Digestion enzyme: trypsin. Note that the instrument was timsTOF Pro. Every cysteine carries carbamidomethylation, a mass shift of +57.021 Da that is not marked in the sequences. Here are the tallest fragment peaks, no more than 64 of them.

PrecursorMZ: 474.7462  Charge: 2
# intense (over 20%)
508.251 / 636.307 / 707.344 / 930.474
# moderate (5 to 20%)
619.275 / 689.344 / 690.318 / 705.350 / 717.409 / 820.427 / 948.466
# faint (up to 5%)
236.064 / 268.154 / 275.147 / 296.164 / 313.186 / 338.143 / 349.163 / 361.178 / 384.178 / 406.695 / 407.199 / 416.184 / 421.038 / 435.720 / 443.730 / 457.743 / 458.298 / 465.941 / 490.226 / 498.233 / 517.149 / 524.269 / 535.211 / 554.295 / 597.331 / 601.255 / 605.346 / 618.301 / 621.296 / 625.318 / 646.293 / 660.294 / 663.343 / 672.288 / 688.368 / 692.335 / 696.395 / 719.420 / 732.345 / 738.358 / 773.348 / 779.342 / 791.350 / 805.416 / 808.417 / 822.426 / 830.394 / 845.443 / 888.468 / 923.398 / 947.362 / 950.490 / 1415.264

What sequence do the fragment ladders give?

At charge 2+, a precursor m/z of 474.7462 gives a neutral mass of 947.478 Da.

Starting from water plus a proton (19.018), the y series reads from the C-terminus:
y? 407.199: +388.181 = a gap that this step does not resolve
y? 508.251: +101.052 = T
y? 636.307: +128.056 = Q
y? 707.344: +71.037 = A
y? 820.427: +113.083 = L/I
Difference between MH+ and the last y ion: 128.06 = Q

What the steps support is QLAQT<388.181>; they leave the rest open. L is written for L/I.

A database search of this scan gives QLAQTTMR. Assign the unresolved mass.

388.181 Da is TMR, whose residues add up to 388.189.
Total: 947.486 Da calculated, 947.478 Da from the precursor.

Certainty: very high
Fragment assignments: y6+ at 707.344 | y5+ at 636.307 | y4+ at 508.251 | y5-NH3+ at 619.275 | y7+ at 820.427 | y6-NH3+ at 690.318 | y5-H2O+ at 618.301 | y3+ at 407.199 | b3+ at 313.186